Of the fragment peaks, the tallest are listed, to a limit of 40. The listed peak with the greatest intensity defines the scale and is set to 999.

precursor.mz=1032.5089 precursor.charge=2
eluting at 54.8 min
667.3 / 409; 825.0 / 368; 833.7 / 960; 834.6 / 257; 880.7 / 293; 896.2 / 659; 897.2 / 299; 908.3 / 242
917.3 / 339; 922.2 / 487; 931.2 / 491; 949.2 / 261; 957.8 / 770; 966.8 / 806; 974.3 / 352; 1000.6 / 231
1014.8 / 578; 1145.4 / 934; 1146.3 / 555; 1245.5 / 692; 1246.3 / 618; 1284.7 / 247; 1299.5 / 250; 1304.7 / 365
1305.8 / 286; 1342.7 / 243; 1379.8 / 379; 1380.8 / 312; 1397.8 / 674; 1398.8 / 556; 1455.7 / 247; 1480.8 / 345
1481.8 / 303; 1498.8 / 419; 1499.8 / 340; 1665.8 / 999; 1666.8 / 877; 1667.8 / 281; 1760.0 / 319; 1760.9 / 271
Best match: ELGVPIIM[Oxidation]HDYLTGGFTAN
Confidence: confident
Next best: none close
Formula: C93H142N22O29S
Calculated monoisotopic mass: 2063.0034 Da
Mass error: -0.1 ppm
Matched intensity: 45%
Protein match: Ribulose bisphosphate carboxylase large chain (rbcL, P00877)
Peptide ends: one end was not made by the enzyme
Peak assignments:
* 1665.8 = y15
* 833.7 = y15^2
* 1666.8 = y15 13C
* 1397.8 = b12
* 1398.8 = b12 13C
* 1498.8 = b13
* 667.3 = y7
* 1379.8 = b12-18
* 1480.8 = b13-18
* 1499.8 = b13 13C
* 1760.0 = b16
* 1380.8 = b12-18 13C
* 1481.8 = b13-18 13C
* 880.7 = b16^2
* 1760.9 = b16 13C
* 1284.7 = b11
* 1455.7 = y13
* 1342.7 = y12

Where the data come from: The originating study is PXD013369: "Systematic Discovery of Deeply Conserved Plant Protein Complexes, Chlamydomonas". The sample material stems from Chlamydomonas reinhardtii. The sample: run type: fraction series; material: whole cells; fraction: 50. Protease: trypsin. The technique used to fragment the peptides was CID. The fragment scans are low resolution (about ±0.5 m/z).